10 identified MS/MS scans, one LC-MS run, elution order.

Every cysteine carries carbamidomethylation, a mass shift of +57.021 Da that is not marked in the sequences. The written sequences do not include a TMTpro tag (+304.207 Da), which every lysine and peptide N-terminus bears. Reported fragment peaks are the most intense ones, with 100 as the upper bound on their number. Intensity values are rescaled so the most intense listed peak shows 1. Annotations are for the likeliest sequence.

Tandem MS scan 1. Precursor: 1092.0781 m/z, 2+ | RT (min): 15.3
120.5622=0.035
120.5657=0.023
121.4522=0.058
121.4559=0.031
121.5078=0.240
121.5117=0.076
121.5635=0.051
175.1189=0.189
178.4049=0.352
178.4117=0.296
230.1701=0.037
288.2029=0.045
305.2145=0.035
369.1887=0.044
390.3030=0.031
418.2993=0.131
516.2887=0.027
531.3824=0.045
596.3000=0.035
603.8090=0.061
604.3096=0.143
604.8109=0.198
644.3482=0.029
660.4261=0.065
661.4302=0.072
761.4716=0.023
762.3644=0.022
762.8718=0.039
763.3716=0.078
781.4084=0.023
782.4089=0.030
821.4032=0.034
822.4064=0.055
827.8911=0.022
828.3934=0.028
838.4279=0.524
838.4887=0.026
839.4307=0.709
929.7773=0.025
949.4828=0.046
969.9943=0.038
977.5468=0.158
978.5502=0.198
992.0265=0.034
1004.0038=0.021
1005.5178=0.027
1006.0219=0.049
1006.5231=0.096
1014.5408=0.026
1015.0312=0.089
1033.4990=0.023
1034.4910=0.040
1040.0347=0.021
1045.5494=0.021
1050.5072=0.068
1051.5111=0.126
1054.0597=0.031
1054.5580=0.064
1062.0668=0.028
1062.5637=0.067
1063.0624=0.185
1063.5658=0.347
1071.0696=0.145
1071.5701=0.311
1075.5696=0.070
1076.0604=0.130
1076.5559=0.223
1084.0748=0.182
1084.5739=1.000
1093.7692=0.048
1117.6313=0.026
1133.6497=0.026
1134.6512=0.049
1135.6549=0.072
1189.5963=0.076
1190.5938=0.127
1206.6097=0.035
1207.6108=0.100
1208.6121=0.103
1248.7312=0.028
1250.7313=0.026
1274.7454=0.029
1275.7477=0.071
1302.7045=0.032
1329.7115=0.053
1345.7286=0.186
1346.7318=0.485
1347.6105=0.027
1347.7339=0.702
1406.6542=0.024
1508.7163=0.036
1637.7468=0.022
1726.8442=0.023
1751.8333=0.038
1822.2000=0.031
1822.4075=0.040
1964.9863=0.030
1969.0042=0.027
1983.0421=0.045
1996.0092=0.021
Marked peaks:
175.1189 → y1
288.2029 → y2
516.2887 → y4
644.3482 → y5
781.4084 → y6
838.4279 → y7
1050.5072 → y9
1206.6097 → y10
603.8090 → y10 2+
762.3644 → y13 2+
418.2993 → b1
531.3824 → b2
660.4261 → b3
761.4716 → b4
977.5468 → b6
1133.6497 → b7
1345.7286 → b9
821.4032 → y7-NH3
390.3030 → a1
305.2145 → intact tag
762.8718 → y13 2+ isotope
ID: LLETTDRPDGHQNNLR
Confidence: 0.99
Could also be: none in contention

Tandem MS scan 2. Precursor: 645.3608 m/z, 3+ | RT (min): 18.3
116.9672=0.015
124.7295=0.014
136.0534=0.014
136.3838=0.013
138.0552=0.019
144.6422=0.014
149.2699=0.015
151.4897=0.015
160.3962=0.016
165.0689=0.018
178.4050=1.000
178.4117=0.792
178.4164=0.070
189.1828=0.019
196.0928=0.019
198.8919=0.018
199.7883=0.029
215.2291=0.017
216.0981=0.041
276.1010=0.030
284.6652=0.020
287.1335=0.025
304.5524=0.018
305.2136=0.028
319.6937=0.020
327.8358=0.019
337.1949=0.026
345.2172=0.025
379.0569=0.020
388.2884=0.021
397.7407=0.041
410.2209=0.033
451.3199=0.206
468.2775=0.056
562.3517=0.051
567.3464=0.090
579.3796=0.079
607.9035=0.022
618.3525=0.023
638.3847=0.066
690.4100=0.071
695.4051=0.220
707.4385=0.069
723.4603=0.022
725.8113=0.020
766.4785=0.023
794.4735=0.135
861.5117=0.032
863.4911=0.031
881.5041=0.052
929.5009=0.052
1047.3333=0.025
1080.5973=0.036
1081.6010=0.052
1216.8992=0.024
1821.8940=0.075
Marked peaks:
451.3199 → y1
579.3796 → y2
707.4385 → y3
468.2775 → b1
567.3464 → b2
638.3847 → b3
695.4051 → b4
794.4735 → b5
881.5041 → b6
1080.5973 → b8
562.3517 → y2-NH3
690.4100 → y3-NH3
861.5117 → y5-CH4SO
863.4911 → b6-H2O
766.4785 → a5
287.1335 → internal SQA
305.2136 → intact tag
ID: YVAGVSQAM(+15.99)QQK
Confidence: 0.99
Could also be: none in contention

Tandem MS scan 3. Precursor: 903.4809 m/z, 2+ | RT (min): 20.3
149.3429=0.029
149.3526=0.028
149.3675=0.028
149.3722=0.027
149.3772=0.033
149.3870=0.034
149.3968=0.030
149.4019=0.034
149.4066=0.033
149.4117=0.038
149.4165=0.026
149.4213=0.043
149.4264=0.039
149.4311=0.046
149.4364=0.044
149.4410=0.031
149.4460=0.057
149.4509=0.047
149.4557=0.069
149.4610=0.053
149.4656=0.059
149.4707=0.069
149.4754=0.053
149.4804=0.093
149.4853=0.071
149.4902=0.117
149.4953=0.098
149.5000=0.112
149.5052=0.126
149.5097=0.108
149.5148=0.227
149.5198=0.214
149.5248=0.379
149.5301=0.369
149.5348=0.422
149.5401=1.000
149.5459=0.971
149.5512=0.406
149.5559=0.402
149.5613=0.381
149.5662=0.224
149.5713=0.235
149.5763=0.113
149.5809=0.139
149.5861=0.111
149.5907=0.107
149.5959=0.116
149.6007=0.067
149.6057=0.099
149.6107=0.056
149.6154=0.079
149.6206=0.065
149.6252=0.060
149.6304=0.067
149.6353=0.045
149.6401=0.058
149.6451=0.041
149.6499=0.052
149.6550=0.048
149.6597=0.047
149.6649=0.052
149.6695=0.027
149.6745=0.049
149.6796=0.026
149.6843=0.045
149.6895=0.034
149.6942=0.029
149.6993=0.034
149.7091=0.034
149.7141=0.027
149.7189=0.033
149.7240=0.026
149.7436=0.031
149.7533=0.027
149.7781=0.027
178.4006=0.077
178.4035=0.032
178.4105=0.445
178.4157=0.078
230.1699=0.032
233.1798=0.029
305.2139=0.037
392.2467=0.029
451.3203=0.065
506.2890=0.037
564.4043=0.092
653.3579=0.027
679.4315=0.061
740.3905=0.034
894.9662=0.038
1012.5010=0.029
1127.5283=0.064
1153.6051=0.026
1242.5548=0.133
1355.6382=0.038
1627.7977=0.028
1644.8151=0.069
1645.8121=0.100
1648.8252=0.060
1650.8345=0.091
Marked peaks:
451.3203 → y1
564.4043 → y2
679.4315 → y3
1153.6051 → y8
392.2467 → b1
506.2890 → b2
653.3579 → b3
740.3905 → b4
1012.5010 → b7
1127.5283 → b8
1242.5548 → b9
1355.6382 → b10
894.9662 → precursor-NH3 2+
305.2139 → intact tag
ID: SNFSNSADDIK
Confidence: 0.90
Could also be: none in contention

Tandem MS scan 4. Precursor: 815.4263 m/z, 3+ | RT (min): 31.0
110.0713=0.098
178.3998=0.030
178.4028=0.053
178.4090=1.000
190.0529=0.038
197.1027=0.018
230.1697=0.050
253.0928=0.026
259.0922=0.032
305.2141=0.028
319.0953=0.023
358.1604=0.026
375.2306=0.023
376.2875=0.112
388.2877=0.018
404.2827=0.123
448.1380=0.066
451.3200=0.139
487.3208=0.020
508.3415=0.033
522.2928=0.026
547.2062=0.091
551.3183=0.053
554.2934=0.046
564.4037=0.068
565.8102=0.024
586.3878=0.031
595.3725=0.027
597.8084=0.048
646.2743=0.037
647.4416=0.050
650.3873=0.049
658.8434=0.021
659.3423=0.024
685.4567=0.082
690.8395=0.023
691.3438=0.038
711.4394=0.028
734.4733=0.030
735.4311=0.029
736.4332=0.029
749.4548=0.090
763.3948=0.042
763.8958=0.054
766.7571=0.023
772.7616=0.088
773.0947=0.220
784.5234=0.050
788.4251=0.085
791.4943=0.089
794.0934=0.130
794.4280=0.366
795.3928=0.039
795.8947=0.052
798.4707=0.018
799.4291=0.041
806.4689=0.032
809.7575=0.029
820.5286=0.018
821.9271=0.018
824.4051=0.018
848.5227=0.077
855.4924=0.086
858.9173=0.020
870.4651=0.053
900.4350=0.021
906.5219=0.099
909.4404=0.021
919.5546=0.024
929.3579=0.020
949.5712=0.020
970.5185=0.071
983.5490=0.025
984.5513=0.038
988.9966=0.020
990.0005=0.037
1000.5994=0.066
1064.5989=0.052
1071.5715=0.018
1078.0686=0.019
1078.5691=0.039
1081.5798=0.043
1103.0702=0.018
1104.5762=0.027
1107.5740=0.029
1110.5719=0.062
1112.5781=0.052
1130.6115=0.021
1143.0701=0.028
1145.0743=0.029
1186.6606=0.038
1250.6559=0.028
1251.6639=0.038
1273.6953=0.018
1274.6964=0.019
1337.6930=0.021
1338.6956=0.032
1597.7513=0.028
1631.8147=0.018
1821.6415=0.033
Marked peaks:
451.3200 → y1
564.4037 → y2
711.4394 → y3
798.4707 → y4
855.4924 → y5
970.5185 → y6
1107.5740 → y7
554.2934 → y7 2+
597.8084 → y8 2+
690.8395 → y10 2+
404.2827 → b1
551.3183 → b2
650.3873 → b3
749.4548 → b4
848.5227 → b5
949.5712 → b6
1064.5989 → b7
1250.6559 → b9
1337.6930 → b10
795.3928 → b12 2+
647.4416 → y3-CH4SO
734.4733 → y4-CH4SO
791.4943 → y5-CH4SO
906.5219 → y6-CH4SO
522.2928 → y7-CH4SO 2+
1130.6115 → y8-CH4SO
565.8102 → y8-CH4SO 2+
658.8434 → y10-CH4SO 2+
1631.8147 → y13-CH4SO
487.3208 → b2-CH4SO
586.3878 → b3-CH4SO
685.4567 → b4-CH4SO
784.5234 → b5-CH4SO
1000.5994 → b7-CH4SO
1186.6606 → b9-CH4SO
1273.6953 → b10-CH4SO
376.2875 → a1
820.5286 → a5
794.0934 → precursor-CH4SO 3+
809.7575 → precursor-NH3 3+
110.0713 → imm(H)
305.2141 → intact tag
659.3423 → y10-CH4SO 2+ isotope
691.3438 → y10 2+ isotope
795.8947 → b12 2+ isotope
1251.6639 → b9 isotope
1274.6964 → b10-CH4SO isotope
1338.6956 → b10 isotope
ID: VM(+15.99)VVVTDGESHDGSM(+15.99)LK
Confidence: 0.99
Could also be: none in contention

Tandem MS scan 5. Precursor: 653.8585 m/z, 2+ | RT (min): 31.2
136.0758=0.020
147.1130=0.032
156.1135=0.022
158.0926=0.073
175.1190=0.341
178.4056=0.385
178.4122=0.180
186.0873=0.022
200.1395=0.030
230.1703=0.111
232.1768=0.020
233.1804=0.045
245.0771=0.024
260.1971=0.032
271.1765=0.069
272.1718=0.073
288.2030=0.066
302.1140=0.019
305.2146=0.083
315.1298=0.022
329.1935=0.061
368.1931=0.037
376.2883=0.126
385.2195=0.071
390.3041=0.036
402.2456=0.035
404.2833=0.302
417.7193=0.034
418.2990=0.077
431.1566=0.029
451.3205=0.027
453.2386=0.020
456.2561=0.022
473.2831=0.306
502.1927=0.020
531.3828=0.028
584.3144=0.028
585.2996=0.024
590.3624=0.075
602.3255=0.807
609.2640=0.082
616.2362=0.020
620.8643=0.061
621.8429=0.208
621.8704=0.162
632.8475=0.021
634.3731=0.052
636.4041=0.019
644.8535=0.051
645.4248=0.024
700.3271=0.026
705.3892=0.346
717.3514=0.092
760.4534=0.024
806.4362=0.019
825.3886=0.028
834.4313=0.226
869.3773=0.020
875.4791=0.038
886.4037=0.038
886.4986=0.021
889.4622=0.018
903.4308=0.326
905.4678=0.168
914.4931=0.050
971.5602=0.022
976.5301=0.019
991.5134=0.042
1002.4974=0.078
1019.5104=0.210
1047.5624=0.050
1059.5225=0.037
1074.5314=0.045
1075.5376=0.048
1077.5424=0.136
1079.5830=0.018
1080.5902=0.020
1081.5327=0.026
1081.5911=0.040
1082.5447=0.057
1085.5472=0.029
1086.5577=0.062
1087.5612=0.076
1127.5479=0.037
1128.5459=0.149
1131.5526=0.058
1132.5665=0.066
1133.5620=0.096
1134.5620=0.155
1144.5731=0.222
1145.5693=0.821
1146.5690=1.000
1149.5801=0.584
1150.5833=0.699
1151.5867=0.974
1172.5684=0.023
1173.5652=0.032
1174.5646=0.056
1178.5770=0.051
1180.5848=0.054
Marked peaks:
175.1190 → y1
288.2030 → y2
402.2456 → y3
473.2831 → y4
602.3255 → y5
717.3514 → y6
903.4308 → y7
404.2833 → b1
590.3624 → b2
705.3892 → b3
834.4313 → b4
905.4678 → b5
1019.5104 → b6
158.0926 → y1-NH3
271.1765 → y2-NH3
385.2195 → y3-NH3
456.2561 → y4-NH3
584.3144 → y5-H2O
585.2996 → y5-NH3
700.3271 → y6-NH3
886.4037 → y7-NH3
376.2883 → a1
806.4362 → a4
991.5134 → a6
644.8535 → precursor-H2O 2+
315.1298 → internal EAN
431.1566 → internal WDE
502.1927 → internal WDEA
305.2146 → intact tag
ID: VWDEANLR
Confidence: 0.99
Could also be: none in contention

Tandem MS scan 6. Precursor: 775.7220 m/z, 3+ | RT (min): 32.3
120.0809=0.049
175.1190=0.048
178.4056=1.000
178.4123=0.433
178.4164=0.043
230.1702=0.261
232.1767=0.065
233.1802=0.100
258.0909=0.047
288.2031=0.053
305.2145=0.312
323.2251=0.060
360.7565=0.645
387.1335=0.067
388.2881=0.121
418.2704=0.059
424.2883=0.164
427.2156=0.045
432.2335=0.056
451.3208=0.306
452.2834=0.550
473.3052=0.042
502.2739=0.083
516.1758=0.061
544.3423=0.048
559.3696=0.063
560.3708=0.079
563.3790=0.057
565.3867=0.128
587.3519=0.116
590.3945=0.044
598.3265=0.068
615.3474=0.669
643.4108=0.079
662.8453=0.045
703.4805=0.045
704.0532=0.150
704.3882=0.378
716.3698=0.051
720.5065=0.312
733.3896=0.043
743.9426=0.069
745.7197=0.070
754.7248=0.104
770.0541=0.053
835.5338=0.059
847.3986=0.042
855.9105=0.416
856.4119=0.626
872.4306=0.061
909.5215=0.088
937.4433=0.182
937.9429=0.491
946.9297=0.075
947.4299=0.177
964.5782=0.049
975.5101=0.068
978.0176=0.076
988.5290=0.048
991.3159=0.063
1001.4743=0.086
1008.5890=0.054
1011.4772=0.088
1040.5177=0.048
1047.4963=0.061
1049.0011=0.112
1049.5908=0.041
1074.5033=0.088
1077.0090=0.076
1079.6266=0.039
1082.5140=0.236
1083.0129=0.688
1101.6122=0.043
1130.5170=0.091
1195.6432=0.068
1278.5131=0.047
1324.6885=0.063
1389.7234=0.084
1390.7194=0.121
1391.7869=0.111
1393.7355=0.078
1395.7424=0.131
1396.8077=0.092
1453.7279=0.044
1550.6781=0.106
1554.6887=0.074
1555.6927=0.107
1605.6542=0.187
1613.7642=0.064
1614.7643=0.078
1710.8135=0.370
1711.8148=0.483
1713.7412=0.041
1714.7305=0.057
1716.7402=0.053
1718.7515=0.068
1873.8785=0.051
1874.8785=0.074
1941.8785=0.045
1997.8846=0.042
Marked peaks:
451.3208 → y1
720.5065 → y3
360.7565 → y3 2+
835.5338 → y4
418.2704 → y4 2+
964.5782 → y5
1195.6432 → y7
598.3265 → y7 2+
1324.6885 → y8
662.8453 → y8 2+
1453.7279 → y9
1613.7642 → y10
1710.8135 → y11
855.9105 → y11 2+
1873.8785 → y12
937.4433 → y12 2+
452.2834 → b1
615.3474 → b2
872.4306 → b4
1001.4743 → b5
1130.5170 → b6
1605.6542 → b10
1718.7515 → b11
590.3945 → y2-NH3
703.4805 → y3-NH3
847.3986 → y11-NH3 2+
424.2883 → a1
587.3519 → a2
770.0541 → precursor-NH3 3+
387.1335 → internal PCE
516.1758 → internal PCEE
120.0809 → imm(F)
305.2145 → intact tag
856.4119 → y11 2+ isotope
1614.7643 → y10 isotope
1711.8148 → y11 isotope
1874.8785 → y12 isotope
ID: FYPCEECAEDLRK
Confidence: 0.99
Could also be: none in contention

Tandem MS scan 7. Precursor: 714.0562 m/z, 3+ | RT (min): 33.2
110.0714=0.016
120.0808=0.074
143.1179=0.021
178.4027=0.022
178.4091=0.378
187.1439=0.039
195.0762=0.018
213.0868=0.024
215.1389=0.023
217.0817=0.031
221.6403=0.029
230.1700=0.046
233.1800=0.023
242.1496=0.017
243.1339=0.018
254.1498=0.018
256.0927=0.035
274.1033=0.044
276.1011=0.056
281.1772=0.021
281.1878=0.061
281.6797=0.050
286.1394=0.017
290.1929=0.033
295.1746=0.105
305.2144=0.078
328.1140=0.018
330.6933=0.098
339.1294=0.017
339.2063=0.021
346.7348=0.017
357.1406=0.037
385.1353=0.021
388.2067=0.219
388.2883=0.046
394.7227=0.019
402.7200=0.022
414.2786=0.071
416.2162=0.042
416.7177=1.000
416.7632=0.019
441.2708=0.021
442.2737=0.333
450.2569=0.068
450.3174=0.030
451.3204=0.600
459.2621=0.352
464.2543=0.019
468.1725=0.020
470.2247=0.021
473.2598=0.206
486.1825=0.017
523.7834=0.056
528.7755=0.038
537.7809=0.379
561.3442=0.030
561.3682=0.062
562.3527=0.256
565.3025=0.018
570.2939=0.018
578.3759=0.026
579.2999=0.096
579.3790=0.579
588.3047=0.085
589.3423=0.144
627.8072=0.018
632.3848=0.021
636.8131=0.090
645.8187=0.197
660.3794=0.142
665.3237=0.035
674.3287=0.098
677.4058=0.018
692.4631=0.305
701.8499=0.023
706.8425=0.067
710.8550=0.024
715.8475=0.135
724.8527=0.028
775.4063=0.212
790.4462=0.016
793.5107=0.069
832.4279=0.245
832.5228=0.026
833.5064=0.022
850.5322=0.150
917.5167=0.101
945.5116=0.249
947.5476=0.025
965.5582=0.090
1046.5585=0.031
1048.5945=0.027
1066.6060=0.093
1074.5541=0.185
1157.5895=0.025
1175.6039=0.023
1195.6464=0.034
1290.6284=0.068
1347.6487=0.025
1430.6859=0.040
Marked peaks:
451.3204 → y1
579.3790 → y2
290.1929 → y2 2+
692.4631 → y3
346.7348 → y3 2+
793.5107 → y4
850.5322 → y5
965.5582 → y6
1066.6060 → y7
1195.6464 → y8
442.2737 → b1
221.6403 → b1 2+
589.3423 → b2
295.1746 → b2 2+
660.3794 → b3
330.6933 → b3 2+
775.4063 → b4
388.2067 → b4 2+
832.4279 → b5
416.7177 → b5 2+
945.5116 → b6
473.2598 → b6 2+
1074.5541 → b7
537.7809 → b7 2+
1175.6039 → b8
588.3047 → b8 2+
1290.6284 → b9
645.8187 → b9 2+
1347.6487 → b10
674.3287 → b10 2+
724.8527 → b11 2+
561.3682 → y2-H2O
562.3527 → y2-NH3
281.6797 → y2-NH3 2+
832.5228 → y5-H2O
833.5064 → y5-NH3
416.7632 → y5-H2O 2+
947.5476 → y6-H2O
1048.5945 → y7-H2O
464.2543 → b6-H2O 2+
528.7755 → b7-H2O 2+
1157.5895 → b8-H2O
579.2999 → b8-H2O 2+
636.8131 → b9-H2O 2+
665.3237 → b10-H2O 2+
1430.6859 → b11-H2O
715.8475 → b11-H2O 2+
414.2786 → a1
561.3442 → a2
632.3848 → a3
917.5167 → a6
1046.5585 → a7
187.1439 → internal TL-CO
215.1389 → internal TL
217.0817 → internal TD
242.1496 → internal LQ
243.1339 → internal LE
256.0927 → internal TDG-H2O
274.1033 → internal TDG
286.1394 → internal DGL
110.0714 → imm(H)
120.0808 → imm(F)
305.2144 → intact tag
ID: HFADGLETDGTLQK
Confidence: 0.99
Could also be: none in contention

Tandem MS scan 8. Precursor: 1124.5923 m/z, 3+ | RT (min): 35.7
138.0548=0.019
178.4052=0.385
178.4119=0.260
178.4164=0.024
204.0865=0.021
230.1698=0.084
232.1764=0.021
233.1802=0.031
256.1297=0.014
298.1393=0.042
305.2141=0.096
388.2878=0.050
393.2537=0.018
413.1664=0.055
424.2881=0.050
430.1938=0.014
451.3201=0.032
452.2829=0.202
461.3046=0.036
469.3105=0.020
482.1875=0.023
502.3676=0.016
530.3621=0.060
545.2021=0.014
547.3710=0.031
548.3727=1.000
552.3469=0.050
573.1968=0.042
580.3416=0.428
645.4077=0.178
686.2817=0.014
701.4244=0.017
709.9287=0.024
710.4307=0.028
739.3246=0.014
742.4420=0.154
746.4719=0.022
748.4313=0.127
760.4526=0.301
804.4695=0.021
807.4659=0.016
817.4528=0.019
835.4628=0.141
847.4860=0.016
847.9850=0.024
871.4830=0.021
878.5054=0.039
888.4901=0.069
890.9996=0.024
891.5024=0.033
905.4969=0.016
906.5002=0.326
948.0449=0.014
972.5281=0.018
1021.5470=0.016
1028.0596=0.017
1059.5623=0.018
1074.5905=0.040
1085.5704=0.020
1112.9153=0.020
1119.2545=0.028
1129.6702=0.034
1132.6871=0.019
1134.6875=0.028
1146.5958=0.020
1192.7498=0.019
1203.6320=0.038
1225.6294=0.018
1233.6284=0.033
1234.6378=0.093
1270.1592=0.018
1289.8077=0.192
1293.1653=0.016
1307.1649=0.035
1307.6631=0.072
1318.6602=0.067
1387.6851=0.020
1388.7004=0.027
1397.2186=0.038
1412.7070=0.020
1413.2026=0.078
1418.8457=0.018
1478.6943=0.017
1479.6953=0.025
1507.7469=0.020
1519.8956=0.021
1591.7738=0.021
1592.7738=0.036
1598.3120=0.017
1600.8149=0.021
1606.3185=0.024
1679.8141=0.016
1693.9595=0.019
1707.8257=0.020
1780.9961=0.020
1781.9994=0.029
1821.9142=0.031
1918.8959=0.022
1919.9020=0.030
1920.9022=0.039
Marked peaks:
451.3201 → y1
548.3727 → y2
760.4526 → y4
1192.7498 → y5
1289.8077 → y6
645.4077 → y6 2+
1418.8457 → y7
709.9287 → y7 2+
1519.8956 → y8
1693.9595 → y10
847.4860 → y10 2+
1780.9961 → y11
890.9996 → y11 2+
1233.6284 → y17 2+
452.2829 → b1
580.3416 → b2
748.4313 → b4
835.4628 → b5
906.5002 → b6
1074.5905 → b8
1203.6320 → b9
1318.6602 → b10
1478.6943 → b11
1591.7738 → b12
1412.7070 → b21 2+
530.3621 → y2-H2O
742.4420 → y4-H2O
817.4528 → b5-H2O
888.4901 → b6-H2O
424.2881 → a1
552.3469 → a2
807.4659 → a5
878.5054 → a6
256.1297 → internal PAS
298.1393 → internal PAE
413.1664 → internal PAED
573.1968 → internal PAEDC
686.2817 → internal PAEDCI
305.2141 → intact tag
710.4307 → y7 2+ isotope
847.9850 → y10 2+ isotope
891.5024 → y11 2+ isotope
1479.6953 → b11 isotope
1592.7738 → b12 isotope
1781.9994 → y11 isotope
ID: FQPASAPAEDCISSSTEPKPDPK
Confidence: 0.99
Could also be: none in contention

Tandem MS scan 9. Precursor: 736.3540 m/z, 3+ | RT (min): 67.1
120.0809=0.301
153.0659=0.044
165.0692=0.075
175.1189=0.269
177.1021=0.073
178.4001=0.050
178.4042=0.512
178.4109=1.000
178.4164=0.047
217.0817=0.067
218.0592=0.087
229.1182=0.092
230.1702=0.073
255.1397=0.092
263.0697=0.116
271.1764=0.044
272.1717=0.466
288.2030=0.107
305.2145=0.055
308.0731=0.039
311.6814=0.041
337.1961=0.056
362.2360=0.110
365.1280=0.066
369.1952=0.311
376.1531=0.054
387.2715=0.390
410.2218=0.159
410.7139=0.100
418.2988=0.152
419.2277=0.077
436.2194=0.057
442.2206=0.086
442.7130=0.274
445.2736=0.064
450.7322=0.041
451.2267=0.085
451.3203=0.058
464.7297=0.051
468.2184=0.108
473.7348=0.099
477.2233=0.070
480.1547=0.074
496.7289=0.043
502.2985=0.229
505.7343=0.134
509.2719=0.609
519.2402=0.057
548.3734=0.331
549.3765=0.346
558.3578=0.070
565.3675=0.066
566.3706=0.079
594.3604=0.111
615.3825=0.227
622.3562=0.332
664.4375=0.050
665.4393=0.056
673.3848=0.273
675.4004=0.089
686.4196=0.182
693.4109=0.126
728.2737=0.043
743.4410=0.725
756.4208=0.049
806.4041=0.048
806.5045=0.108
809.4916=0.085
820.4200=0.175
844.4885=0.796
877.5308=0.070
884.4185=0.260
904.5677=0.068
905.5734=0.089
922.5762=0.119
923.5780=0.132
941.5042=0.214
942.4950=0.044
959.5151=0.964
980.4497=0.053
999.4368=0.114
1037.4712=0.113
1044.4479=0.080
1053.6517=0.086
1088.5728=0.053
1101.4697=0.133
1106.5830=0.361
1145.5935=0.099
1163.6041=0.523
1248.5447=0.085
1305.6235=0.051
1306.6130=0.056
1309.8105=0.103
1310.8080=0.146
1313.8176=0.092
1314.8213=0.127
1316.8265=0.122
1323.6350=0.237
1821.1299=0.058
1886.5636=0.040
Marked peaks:
175.1189 → y1
288.2030 → y2
387.2715 → y3
502.2985 → y4
615.3825 → y5
686.4196 → y6
743.4410 → y7
844.4885 → y8
959.5151 → y9
1106.5830 → y10
1163.6041 → y11
1323.6350 → y12
362.2360 → b1
509.2719 → b2
622.3562 → b3
884.4185 → b5
1044.4479 → b6
1101.4697 → b7
1248.5447 → b8
271.1764 → y2-NH3
941.5042 → y9-H2O
942.4950 → y9-NH3
1088.5728 → y10-H2O
1145.5935 → y11-H2O
1305.6235 → y12-H2O
1306.6130 → y12-NH3
445.2736 → b2-CH4SO
558.3578 → b3-CH4SO
673.3848 → b4-CH4SO
820.4200 → b5-CH4SO
980.4497 → b6-CH4SO
1037.4712 → b7-CH4SO
594.3604 → a3
217.0817 → internal DT
218.0592 → internal CG
229.1182 → internal LD
263.0697 → internal DM(+15.99)
308.0731 → internal M(+15.99)C
365.1280 → internal CGF
376.1531 → internal M(+15.99)LD
480.1547 → internal CGFD
120.0809 → imm(F)
305.2145 → intact tag
ID: GM(+15.99)LDM(+15.99)CGFDTGALDVIR
Confidence: 0.99
Could also be: none in contention

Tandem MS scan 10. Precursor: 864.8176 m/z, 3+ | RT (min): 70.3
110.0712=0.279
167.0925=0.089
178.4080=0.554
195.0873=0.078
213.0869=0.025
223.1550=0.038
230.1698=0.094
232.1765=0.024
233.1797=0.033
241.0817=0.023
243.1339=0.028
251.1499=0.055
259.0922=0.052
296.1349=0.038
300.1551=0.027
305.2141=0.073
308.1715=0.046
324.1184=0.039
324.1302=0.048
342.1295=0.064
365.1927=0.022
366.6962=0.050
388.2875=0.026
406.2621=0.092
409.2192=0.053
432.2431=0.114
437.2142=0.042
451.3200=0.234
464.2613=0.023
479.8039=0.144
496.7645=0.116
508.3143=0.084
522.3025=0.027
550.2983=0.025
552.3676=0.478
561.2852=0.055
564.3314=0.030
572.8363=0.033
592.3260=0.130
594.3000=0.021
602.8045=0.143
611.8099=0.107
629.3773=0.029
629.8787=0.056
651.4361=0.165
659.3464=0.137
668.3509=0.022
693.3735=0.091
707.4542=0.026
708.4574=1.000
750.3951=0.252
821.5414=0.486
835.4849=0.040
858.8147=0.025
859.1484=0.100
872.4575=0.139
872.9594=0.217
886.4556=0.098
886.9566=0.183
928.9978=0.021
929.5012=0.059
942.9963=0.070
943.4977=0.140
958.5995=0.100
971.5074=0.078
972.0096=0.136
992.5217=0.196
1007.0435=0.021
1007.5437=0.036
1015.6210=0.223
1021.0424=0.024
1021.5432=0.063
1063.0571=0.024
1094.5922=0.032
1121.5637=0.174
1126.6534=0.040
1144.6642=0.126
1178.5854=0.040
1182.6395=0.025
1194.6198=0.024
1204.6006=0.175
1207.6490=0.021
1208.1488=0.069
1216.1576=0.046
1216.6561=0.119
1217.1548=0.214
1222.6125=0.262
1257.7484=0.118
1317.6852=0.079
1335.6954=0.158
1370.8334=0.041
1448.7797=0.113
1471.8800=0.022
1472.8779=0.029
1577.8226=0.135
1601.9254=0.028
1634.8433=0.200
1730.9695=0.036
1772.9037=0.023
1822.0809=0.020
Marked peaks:
451.3200 → y1
552.3676 → y2
651.4361 → y3
708.4574 → y4
821.5414 → y5
958.5995 → y6
479.8039 → y6 2+
1015.6210 → y7
508.3143 → y7 2+
1144.6642 → y8
572.8363 → y8 2+
1257.7484 → y9
629.3773 → y9 2+
1370.8334 → y10
1471.8800 → y11
406.2621 → b1
592.3260 → b3
693.3735 → b4
750.3951 → b5
992.5217 → b7
1121.5637 → b8
1222.6125 → b9
1335.6954 → b10
1448.7797 → b11
1577.8226 → b12
1634.8433 → b13
886.4556 → b14 2+
942.9963 → b15 2+
971.5074 → b16 2+
1021.0424 → b17 2+
1126.6534 → y8-H2O
1204.6006 → b9-H2O
1317.6852 → b10-H2O
564.3314 → a3
1194.6198 → a9
858.8147 → precursor-H2O 3+
859.1484 → precursor-NH3 3+
167.0925 → internal GH-CO
195.0873 → internal GH
223.1550 → internal HL-CO
241.0817 → internal EE-H2O
243.1339 → internal IE
251.1499 → internal HL
259.0922 → internal EE
300.1551 → internal GIE
308.1715 → internal GHL
324.1302 → internal EGH
365.1927 → internal GHLG
437.2142 → internal LEGH
110.0712 → imm(H)
305.2141 → intact tag
886.9566 → b14 2+ isotope
943.4977 → b15 2+ isotope
972.0096 → b16 2+ isotope
1472.8779 → y11 isotope
ID: TGETGIEETILEGHLGVTK
Confidence: 0.99
Could also be: none in contention

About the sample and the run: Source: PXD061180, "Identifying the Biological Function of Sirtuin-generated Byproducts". The origin of the sample is Homo sapiens. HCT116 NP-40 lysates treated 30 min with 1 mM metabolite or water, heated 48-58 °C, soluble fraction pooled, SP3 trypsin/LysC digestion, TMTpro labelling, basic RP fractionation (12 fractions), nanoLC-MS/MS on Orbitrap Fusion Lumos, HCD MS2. Experimental condition: strain: HCT116; material: cell lysate; extract: soluble fraction after 48-58 °C heat gradient; multiplexed treatments: water control, O-acetyl-ADP-ribose, ADP-ribose, nicotinamide, NAD, AMP (1 mM each). The peptides come from proteins digested with trypsin. These are HCD spectra acquired on Orbitrap Fusion Lumos.